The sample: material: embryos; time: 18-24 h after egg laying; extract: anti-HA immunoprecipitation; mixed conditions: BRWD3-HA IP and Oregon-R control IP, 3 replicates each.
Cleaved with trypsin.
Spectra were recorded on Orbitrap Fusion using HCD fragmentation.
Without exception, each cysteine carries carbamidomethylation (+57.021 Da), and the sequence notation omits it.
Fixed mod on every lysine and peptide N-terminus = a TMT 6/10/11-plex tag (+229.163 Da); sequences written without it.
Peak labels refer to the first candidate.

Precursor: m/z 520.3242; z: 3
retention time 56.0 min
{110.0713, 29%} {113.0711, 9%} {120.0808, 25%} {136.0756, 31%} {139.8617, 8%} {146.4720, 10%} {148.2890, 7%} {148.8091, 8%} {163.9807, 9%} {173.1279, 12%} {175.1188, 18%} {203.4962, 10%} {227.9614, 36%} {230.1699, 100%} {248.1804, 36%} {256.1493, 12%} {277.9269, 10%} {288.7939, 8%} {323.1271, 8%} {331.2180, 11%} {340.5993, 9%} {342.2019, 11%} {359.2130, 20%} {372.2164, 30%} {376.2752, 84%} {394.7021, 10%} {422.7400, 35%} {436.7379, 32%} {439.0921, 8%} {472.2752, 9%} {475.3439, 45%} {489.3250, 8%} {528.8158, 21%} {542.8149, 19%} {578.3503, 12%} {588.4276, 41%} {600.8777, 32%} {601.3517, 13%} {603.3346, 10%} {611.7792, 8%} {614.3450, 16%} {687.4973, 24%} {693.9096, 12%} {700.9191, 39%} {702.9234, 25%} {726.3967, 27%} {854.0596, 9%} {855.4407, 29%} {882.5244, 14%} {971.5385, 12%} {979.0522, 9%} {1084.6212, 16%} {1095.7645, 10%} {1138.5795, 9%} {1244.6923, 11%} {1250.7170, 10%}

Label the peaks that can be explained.
376.2752: y1 +K, 475.3439: y2 +V, 588.4276: y3 +L, 687.4973: y4 +V, 600.8777: y8(2+), 359.2130: b1 +E, 372.2164: b4(2+) +LRD, 436.7379: b5(2+) +E, 971.5385: b6 +V, 1084.6212: b7 +L, 542.8149: b7(2+), 726.3967: b4-NH3, 855.4407: b5-NH3, 331.2180: a1, 342.2019: EVL internal, 230.1699: tag ion

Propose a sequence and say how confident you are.
ELRDEVLVK
Chance of being right: 99%
Also possible: -

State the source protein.
SUMO-activating enzyme subunit (Uba2, Q7KJV6), residues 478 to 486.